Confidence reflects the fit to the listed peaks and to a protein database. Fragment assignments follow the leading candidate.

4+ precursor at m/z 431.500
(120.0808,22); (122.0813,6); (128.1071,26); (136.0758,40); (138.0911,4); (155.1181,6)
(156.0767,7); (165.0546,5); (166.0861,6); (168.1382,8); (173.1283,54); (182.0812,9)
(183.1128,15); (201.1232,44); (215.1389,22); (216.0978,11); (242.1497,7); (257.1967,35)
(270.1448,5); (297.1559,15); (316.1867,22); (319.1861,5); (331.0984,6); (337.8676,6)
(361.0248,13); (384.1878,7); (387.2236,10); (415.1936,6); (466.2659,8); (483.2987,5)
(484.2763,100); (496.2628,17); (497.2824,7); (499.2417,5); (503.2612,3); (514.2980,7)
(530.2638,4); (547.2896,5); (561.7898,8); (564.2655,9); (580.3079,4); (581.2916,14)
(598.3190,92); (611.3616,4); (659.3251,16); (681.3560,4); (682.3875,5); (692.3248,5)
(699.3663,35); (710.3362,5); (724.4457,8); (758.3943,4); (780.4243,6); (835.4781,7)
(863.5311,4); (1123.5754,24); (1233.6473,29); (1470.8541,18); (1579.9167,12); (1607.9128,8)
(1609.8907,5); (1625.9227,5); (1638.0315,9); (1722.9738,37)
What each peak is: 496.2628 y4, 659.3251 y5 +Y, 758.3943 y6 +V, 1609.8907 y13, 242.1497 b2 +IQ, 724.4457 b6, 483.2987 b8++ +IQ, 1470.8541 b12, 1607.9128 b13 +H, 1579.9167 a13, 1722.9738 precursor, 136.0758 imm Y
Best match: IQRTPKIQVYSRHP
Certainty: strong
Cleavages seen: 8 of 13; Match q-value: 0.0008; Source protein: Beta-2-microglobulin (B2M, P61769); Residues: 21-34; Organism: Homo sapiens

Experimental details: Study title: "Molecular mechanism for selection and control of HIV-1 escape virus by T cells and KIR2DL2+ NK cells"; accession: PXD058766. Organisms in this study: Homo sapiens and Human immunodeficiency virus 1. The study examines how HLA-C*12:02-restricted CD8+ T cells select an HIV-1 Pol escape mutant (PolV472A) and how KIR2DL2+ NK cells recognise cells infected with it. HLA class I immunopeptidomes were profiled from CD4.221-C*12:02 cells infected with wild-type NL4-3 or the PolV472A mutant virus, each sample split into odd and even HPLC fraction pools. The sample: strain: CD4.221-C*12:02; material: B lymphoblastoid cells; treatment: HIV-1 NL4-3 PolV472A infection; genotype: virus Pol V472A mutant; time: 3 days post infection; extract: HLA class I peptides (W6/32 immunoprecipitation); fraction: odd fraction pool. Prep note: protease digestion skipped. Instrument | Q Exactive HF.